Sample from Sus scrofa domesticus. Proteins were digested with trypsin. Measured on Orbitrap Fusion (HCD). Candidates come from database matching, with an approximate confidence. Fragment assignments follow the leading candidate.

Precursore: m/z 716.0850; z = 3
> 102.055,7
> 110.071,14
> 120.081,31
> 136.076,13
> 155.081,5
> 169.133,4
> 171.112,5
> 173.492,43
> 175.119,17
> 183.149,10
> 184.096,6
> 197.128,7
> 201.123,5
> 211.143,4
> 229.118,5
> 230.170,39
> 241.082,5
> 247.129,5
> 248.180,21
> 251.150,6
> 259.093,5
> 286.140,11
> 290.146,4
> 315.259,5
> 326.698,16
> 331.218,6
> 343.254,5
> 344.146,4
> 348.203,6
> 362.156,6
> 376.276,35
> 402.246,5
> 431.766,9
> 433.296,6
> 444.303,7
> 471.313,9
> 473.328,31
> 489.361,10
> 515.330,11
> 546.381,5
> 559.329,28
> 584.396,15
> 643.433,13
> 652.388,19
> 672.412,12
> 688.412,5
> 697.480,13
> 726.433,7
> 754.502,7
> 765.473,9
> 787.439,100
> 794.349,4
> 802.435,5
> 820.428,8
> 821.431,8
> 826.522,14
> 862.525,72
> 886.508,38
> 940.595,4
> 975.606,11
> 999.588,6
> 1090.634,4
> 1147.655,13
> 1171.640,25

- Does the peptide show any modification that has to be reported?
  Modified: yes (a TMT 6/10/11-plex tag on the N-terminus).

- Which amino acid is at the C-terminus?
  R (arginine).

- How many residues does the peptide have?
  It has 17 residues.

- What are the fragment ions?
  - 110.071: imm H
- 171.112: internal LG
- 175.119: y1
- 183.149: internal IP-CO
- 201.123: internal LD-CO
- 211.143: internal IP
- 229.118: internal LD
- 230.170: tag ion
- 251.150: internal LH
- 286.140: internal LGD
- 326.698: y5²⁺
- 331.218: b1
- 344.146: internal DLD
- 348.203: internal PLH
- 402.246: y3
- 431.766: y7²⁺
- 444.303: b2
- 515.330: y4
- 559.329: b3
- 652.388: y5
- 672.412: b4
- 688.412: internal PLHLNI
- 765.473: y6
- 787.439: b5
- 862.525: y7
- 886.508: b6
- 975.606: y8
- 999.588: b7
- 1090.634: y9
- 1147.655: y10
- 1171.640: b9

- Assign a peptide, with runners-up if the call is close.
  (tmt)-TLDLDVLGDIPLHLNIR (99%)

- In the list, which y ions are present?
  y1, y3, y4, y5, y6, y7, y8, y9 and y10.